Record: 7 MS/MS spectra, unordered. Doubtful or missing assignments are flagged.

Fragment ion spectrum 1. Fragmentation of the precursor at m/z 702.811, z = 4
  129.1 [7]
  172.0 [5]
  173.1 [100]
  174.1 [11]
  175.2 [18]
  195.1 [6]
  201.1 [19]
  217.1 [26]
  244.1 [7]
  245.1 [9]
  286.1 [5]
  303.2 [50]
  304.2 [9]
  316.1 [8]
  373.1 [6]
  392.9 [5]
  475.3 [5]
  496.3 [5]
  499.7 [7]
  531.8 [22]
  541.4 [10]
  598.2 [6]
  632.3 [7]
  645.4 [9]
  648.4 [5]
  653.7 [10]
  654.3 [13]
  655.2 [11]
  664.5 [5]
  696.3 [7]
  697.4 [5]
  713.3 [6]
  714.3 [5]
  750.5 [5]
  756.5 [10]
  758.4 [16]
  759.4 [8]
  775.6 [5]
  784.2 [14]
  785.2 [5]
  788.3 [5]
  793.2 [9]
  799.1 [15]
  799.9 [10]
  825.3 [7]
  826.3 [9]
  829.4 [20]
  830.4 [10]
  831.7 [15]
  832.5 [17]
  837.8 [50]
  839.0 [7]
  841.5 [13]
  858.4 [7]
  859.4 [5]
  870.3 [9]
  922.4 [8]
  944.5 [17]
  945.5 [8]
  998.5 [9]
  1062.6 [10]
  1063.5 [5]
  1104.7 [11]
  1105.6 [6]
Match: SLDGAEFS(+79.97)RPASVSENHDAGPEGDKR
How sure: about even, 45%
Also possible: SLDGAEFSRPASVS(+79.97)ENHDAGPEGDKR (about even, 40%); SLDGAEFSRPAS(+79.97)VSENHDAGPEGDKR (less likely, 10%)
Protein: Band 4.1-like protein 1 (Epb41l1, Q9Z2H5)
Marked peaks for the leading candidate:
mz,ion
173.1,a2
303.2,y2
837.8,y24-H3PO4 3+
829.4,y8
201.1,b2
175.2,y1
944.5,y9
758.4,y7
831.7,y23 3+
541.4,y10 2+
830.4,y8 isotope
870.3,y24 3+ or b8-NH3
759.4,y7 isotope
316.1,b3
598.2,y11 2+
373.1,b4
475.3,y4
286.1,y2-NH3

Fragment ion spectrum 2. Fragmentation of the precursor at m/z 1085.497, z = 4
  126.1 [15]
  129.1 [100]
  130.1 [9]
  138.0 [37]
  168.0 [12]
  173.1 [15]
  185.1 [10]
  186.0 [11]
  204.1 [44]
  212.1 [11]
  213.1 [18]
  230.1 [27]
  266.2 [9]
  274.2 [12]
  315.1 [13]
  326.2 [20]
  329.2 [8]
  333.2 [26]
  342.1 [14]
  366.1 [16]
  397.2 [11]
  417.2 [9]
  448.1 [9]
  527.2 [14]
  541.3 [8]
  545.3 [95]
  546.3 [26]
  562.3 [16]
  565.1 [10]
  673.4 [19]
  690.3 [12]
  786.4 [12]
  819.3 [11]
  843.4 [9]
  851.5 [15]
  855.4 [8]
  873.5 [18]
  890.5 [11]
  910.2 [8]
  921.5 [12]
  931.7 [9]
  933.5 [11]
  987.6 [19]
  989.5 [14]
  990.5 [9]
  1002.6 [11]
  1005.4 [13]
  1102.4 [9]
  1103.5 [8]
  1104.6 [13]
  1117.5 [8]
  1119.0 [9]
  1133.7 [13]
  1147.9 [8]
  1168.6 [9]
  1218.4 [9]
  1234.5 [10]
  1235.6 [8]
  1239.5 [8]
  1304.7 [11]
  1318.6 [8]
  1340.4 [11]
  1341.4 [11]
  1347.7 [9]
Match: no reliable match

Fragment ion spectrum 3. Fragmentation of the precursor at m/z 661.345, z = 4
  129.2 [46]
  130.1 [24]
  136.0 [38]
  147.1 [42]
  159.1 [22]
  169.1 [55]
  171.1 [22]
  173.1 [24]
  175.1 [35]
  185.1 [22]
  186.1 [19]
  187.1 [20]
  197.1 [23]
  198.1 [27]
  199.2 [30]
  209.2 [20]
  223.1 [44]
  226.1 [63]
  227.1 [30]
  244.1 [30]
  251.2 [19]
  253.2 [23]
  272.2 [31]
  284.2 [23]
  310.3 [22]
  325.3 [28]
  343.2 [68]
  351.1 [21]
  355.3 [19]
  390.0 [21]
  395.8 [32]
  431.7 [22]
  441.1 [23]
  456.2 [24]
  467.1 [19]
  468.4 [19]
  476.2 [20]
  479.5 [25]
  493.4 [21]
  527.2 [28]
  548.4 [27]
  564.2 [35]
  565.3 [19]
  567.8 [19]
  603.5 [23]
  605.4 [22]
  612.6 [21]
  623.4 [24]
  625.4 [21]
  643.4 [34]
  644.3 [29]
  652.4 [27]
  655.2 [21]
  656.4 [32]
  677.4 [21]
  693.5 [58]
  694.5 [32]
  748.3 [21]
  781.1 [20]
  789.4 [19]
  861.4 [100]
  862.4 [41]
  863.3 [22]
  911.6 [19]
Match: LLEHAEPAPVQPQPSS(+79.97)PQTVLPVK
How sure: more likely than not, 70%
Also possible: LLEHAEPAPVQPQPS(+79.97)SPQTVLPVK (less likely, 25%)
Protein: Ubiquitin-protein ligase E3B (Ube3b, Q9ES34)
Marked peaks for the leading candidate:
mz,ion
861.4,b8
343.2,y3
693.5,b6
129.2,y1-H2O
147.1,y1
862.4,b8 isotope
564.2,b5
395.8,b7 2+
694.5,b6 isotope
656.4,y6
199.2,a2
325.3,y3-H2O
456.2,y4
493.4,b4
209.2,b2-H2O

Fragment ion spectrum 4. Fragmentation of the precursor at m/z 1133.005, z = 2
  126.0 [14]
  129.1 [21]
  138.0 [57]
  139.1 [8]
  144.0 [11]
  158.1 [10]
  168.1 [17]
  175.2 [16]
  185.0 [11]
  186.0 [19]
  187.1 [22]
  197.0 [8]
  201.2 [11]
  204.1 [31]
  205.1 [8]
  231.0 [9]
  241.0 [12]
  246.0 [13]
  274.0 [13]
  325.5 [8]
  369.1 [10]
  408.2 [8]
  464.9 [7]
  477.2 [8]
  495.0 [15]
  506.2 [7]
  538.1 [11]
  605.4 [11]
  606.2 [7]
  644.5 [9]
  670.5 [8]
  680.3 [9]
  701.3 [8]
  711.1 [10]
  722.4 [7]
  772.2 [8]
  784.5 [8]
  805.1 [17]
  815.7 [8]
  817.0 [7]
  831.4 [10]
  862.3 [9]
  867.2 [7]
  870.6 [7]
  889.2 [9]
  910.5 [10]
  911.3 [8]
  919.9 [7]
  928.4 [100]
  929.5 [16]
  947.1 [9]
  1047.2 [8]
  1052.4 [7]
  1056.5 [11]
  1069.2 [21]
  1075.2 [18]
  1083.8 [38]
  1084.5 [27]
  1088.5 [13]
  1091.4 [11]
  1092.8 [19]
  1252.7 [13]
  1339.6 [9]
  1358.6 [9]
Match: SVSESS(+79.97)PGDSPVKPPEGSSGAAR
How sure: more likely than not, 70%
Also possible: SVSES(+79.97)SPGDSPVKPPEGSSGAAR (less likely, 20%); SVS(+79.97)ESSPGDSPVKPPEGSSGAAR (less likely, 5%)
Protein: Caskin-1 (Caskin1, Q6P9K8)
Marked peaks for the leading candidate:
mz,ion
928.4,y10
1083.8,p-H3PO4 2+
187.1,b2
805.1,y17 2+
929.5,y10 isotope
175.2,y1
274.0,b3
246.0,y2 or a3
1252.7,y13
1056.5,y11
158.1,y1-NH3
831.4,y9
910.5,y10-H2O
1339.6,y14
670.5,y14 2+

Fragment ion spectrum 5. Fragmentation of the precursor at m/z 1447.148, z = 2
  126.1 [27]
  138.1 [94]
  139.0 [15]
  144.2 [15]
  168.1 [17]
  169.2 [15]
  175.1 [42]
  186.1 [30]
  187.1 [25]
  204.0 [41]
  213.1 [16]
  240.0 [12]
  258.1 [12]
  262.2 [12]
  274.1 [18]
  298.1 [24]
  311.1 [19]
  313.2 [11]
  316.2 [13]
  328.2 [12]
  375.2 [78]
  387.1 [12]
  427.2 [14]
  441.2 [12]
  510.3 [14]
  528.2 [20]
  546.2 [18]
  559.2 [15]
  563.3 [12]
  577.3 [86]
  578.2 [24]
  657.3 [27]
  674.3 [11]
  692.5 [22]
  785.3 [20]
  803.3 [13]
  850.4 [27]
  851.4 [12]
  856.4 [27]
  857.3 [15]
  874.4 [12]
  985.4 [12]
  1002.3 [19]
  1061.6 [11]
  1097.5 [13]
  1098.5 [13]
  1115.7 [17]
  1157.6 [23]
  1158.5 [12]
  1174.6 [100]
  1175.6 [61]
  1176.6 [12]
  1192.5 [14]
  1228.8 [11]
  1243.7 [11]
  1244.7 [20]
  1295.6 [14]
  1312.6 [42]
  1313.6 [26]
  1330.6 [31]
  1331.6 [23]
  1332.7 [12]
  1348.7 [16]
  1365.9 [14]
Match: no confident match

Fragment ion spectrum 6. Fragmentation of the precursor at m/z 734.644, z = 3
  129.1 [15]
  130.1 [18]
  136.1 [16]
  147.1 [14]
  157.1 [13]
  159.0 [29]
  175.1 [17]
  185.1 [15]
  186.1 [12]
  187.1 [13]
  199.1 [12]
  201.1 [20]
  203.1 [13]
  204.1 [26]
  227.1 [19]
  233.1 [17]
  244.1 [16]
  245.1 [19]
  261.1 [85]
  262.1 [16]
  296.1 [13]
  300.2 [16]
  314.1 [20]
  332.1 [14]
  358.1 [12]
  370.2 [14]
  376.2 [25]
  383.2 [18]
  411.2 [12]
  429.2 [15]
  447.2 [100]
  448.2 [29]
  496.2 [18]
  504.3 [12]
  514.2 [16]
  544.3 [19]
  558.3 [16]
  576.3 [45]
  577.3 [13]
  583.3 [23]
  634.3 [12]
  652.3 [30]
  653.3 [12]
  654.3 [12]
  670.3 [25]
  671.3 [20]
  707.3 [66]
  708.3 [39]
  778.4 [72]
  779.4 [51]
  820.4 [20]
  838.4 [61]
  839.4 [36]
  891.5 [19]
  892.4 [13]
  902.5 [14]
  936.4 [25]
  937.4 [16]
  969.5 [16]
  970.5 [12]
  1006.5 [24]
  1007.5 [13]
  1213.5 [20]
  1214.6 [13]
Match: SPESLSS(+79.97)PAMEDLAMEWGGK
How sure: more likely than not, 75%
Also possible: SPESLS(+79.97)SPAMEDLAMEWGGK (less likely, 20%)
Protein: Microtubule-associated protein 1A (Map1a, Q9QYR6)
Marked peaks for the leading candidate:
mz,ion
447.2,y4
261.1,y3
778.4,y7
707.3,y6
838.4,b9-H3PO4
576.3,y5
708.3,y6 isotope
839.4,b9-H3PO4 isotope
448.2,y4 isotope
159.0,W immonium
204.1,y2
936.4,b9
670.3,b7-H3PO4
1006.5,y9
583.3,b6-H2O
314.1,b3
1213.5,b12-H3PO4
891.5,y8
130.1,y1-NH3
383.2,b4-H2O
496.2,b5-H2O
969.5,b10-H3PO4
937.4,b9 isotope
558.3,y5-H2O
244.1,y3-NH3
514.2,b5
129.1,y1-H2O
429.2,y4-H2O
185.1,b2
147.1,y1
157.1,a2
577.3,y5 isotope
187.1,y2-NH3
892.4,y8 isotope
296.1,b3-H2O
1214.6,b12-H3PO4 isotope
1007.5,y9 isotope
970.5,b10-H3PO4 isotope

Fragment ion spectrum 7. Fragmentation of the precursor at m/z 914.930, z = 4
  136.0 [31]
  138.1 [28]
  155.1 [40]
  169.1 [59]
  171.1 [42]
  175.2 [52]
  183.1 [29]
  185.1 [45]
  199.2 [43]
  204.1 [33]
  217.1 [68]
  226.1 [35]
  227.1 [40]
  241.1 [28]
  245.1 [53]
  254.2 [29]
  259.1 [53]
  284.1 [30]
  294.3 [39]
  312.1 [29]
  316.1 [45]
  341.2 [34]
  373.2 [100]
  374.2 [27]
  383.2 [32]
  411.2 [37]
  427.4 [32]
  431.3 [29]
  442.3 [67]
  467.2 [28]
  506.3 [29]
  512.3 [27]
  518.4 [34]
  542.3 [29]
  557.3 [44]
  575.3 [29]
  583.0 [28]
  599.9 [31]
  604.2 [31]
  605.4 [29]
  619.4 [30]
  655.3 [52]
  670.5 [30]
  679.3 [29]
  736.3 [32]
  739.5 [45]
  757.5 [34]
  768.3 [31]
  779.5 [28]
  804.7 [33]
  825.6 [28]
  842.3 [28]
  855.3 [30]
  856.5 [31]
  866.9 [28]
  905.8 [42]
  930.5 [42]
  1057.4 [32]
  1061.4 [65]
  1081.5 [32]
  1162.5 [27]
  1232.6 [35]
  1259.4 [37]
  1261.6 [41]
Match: unknown

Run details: Sample species: Mus musculus. Instrument | Orbitrap Fusion Lumos. Fragment tolerance: 0.5 m/z.